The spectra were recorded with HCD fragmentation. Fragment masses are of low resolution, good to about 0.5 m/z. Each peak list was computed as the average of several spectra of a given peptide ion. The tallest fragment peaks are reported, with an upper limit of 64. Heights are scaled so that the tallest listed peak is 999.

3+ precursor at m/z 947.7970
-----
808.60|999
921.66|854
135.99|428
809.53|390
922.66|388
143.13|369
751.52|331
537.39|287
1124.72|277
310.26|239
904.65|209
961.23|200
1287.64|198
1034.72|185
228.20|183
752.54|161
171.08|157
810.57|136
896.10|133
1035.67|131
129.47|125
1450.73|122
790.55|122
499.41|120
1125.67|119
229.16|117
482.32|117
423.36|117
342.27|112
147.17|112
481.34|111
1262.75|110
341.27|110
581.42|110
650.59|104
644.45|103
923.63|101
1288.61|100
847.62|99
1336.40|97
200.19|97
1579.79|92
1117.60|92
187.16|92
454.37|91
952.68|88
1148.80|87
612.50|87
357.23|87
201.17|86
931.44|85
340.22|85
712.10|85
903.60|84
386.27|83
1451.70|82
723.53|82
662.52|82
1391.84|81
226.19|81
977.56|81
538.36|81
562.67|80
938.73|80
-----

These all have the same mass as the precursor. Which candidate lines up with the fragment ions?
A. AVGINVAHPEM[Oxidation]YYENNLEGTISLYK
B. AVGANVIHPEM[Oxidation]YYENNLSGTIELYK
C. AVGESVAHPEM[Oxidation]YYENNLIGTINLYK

Chosen: C (AVGESVAHPEM[Oxidation]YYENNLIGTINLYK). b and y ion matches: 7 for A, 6 for B and 27 for C.

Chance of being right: 99%
Identified fragments: 808.60 = y7, 921.66 = y8, 135.99 = imm. Y, 809.53 = y7 isotope, 922.66 = y8 isotope, 143.13 = a2, 751.52 = y6, 537.39 = y4, 1124.72 = b11, 310.26 = y2, 904.65 = b16^2+ or y8-17, 961.23 = b17^2+, 1287.64 = b12, 1034.72 = y9, 228.20 = b3, 752.54 = y6 isotope, 171.08 = b2, 1035.67 = y9 isotope, 1450.73 = b13, 790.55 = b14^2+ or y7-18, 1125.67 = b11 isotope, 423.36 = y3, 147.17 = y1, 1262.75 = y11, 650.59 = y5, 644.45 = b12^2+, 1288.61 = b12 isotope, 847.62 = b15^2+, 1336.40 = y23^2+, 200.19 = a3, 1579.79 = b14, 1148.80 = y10, 357.23 = b4, 903.60 = y8-18, 1451.70 = b13 isotope, 1391.84 = y12, 977.56 = b10, 538.36 = y4 isotope